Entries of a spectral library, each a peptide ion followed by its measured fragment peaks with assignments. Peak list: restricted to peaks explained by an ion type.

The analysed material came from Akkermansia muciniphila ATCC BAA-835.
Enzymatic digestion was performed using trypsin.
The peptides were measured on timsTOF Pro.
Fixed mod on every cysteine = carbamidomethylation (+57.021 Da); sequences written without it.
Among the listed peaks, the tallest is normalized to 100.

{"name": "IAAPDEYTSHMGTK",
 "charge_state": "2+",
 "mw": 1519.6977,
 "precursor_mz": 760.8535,
 "mz_values": [256.16,305.18,436.22,573.28,597.29,624.27,704.31,752.34,924.42,1053.46,1168.49,1265.54,1336.58,1407.61,1520.70],
 "intensity_values": [4,1,2,2,2,2,10,4,5,2,3,88,4,2,100],
 "label": ["b3","y3","y4","y5","b6","y11-H2O^2+","y13^2+","prec-NH3^2+","y8","y9","y10","y11","y12","y13","prec"]}
Probability correct: 99%

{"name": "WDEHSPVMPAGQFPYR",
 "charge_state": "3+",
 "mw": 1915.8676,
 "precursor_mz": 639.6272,
 "mz_values": [354.14,435.23,459.73,501.24,568.22,575.74,582.30,633.95,655.25,668.29,710.36,750.35,767.38,823.37,838.41,851.36,918.45,935.47,954.42,964.39,982.40,1066.51,1079.46,1207.51,1482.64,1730.81],
 "intensity_values": [1,7,2,1,2,1,12,2,13,2,6,1,19,16,16,34,2,100,10,1,23,18,7,4,2,3],
 "label": ["int EHS","y3","y8-NH3^2+","int PAGQF","b4","b10^2+","y4","prec-NH3^3+","b5","b12^2+","y5","y6-NH3","y6","a7","y7","b7","y8-NH3","y8","a8","b8-H2O","b8","y9","b9","b11","b13","y15"]}
Probability correct: 99%

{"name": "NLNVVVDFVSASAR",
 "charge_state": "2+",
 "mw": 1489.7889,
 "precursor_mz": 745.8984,
 "mz_values": [228.13,314.18,324.16,325.15,327.20,342.18,404.23,413.25,423.24,424.22,441.24,491.25,523.29,540.31,590.32,622.34,623.82,639.38,737.39,852.42,884.45,901.47,951.48,1050.56,1149.62],
 "intensity_values": [10,3,3,13,4,53,3,16,3,10,96,29,27,36,33,7,4,7,57,92,6,5,83,100,6],
 "label": ["b2","a3","b3-H2O","b3-NH3","int LNV","b3","y4","a4","b4-H2O","b4-NH3","b4","y5","b5-NH3","b5","y6","b6-NH3","y12-NH3^2+","b6","y7","y8","b8-NH3","b8","y9","y10","y11"]}
Probability correct: 99%

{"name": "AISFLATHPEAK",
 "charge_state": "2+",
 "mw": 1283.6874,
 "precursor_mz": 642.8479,
 "mz_values": [254.15,261.16,401.22,419.23,444.24,498.27,504.32,507.27,507.77,532.31,563.29,603.35,633.84,682.35,704.40,735.38,736.37,753.39,823.44,824.44,841.45,866.47,995.52,1013.54,1082.56,1100.57,1213.65,1284.69],
 "intensity_values": [4,4,18,14,43,9,5,10,11,9,4,4,9,30,3,3,3,53,2,2,4,30,6,17,4,80,4,100],
 "label": ["b3-H2O","int FL","b4-H2O","b4","y4","y9-H2O^2+","a5","y9^2+","y9^2+ isotope","b5","y5-H2O","b6","prec-H2O^2+","y6","b7","y7-H2O","y7-NH3","y7","b8-H2O","b8-H2O isotope","b8","y8","y9-H2O","y9","y10-H2O","y10","y11","prec"]}
Probability correct: 99%